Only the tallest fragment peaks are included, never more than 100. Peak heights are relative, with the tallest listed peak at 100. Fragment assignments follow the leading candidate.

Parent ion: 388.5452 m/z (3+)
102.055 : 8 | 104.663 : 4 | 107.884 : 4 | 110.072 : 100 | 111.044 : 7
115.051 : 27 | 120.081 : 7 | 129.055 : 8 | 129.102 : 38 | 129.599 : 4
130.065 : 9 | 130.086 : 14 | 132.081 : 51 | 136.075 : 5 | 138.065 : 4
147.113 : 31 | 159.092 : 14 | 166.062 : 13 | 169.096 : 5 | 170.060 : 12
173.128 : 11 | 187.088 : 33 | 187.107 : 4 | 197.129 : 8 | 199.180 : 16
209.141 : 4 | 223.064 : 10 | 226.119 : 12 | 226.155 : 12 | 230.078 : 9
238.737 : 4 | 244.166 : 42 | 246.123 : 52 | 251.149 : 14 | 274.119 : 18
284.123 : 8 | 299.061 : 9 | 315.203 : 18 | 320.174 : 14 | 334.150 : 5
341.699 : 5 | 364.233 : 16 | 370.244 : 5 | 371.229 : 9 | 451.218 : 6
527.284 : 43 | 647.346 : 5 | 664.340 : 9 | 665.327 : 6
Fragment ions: H immonium (110.072), y1-H2O (129.102), y1-NH3 (130.086), y1 (147.113), W immonium (159.092), AP internal (169.096), y2-H2O (226.155), y2 (244.166), a2 (246.123), LH internal (251.149), b2 (274.119), PDA internal (284.123), y3 (315.203), LLH internal (364.233), y5 (527.284), y6 (664.340)
Candidates, best first:
* SWLLHPDAPK (prob. 0.99)
Error: +0.2 ppm
Share of listed intensity explained: 56%
Cleavages seen: 6 of 9
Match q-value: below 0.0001
Organism: Bacillus subtilis
Observed mass: 1162.614 Da
Order not shown by the fragments: S1-W2, P6-D7

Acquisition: The sample analysed here came from Bacillus subtilis subsp. subtilis str. 168. Recorded for this sample: strain: 168. Digestion of the proteins employed trypsin. Measurements were performed with Q Exactive as the instrument.